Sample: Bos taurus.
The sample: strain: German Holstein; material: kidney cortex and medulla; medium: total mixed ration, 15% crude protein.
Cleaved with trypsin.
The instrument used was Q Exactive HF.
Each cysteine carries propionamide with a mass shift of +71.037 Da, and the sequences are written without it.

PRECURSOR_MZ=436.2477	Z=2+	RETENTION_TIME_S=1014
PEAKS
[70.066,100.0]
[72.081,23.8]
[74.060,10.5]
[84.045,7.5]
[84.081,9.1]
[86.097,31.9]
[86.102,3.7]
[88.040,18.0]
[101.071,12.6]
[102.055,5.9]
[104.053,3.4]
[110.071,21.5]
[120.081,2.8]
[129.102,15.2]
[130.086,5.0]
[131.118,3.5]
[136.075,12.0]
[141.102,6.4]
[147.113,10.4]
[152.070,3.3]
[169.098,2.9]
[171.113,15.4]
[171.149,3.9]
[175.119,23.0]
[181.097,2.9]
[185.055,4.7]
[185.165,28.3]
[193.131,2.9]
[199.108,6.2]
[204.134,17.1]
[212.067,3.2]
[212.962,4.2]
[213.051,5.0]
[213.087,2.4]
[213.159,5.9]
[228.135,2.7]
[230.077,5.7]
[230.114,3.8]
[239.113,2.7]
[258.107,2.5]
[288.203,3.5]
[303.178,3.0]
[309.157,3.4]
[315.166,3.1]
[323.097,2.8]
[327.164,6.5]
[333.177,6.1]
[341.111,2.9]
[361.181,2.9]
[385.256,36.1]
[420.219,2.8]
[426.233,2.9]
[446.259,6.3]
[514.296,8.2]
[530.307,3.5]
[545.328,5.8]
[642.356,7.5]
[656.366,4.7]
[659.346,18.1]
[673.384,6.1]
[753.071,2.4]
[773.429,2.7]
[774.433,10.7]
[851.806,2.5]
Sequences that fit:
1. PTQVLEGK [99%]
Cleavages seen: 7 of 7
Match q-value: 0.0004
Residues whose order the peaks leave open: none
Marked peaks: 70.066: imm. P, 72.081: imm. V, 74.060: imm. T, 84.045: imm. E-H2O, 84.081: imm. K-NH3, 86.097: imm. L/I, 101.071: imm. Q, 102.055: imm. E, 129.102: y1-H2O, 130.086: y1-NH3, 147.113: y1, 171.113: a2, 181.097: b2-H2O, 185.165: int VL-CO, 199.108: b2, 204.134: y2, 213.159: int VL, 228.135: int QV, 230.114: int TQ, 309.157: b3-H2O, 315.166: y3-H2O, 327.164: b3, 333.177: y3, 426.233: b4, 446.259: y4, 545.328: y5, 656.366: y6-NH3, 673.384: y6, 774.433: y7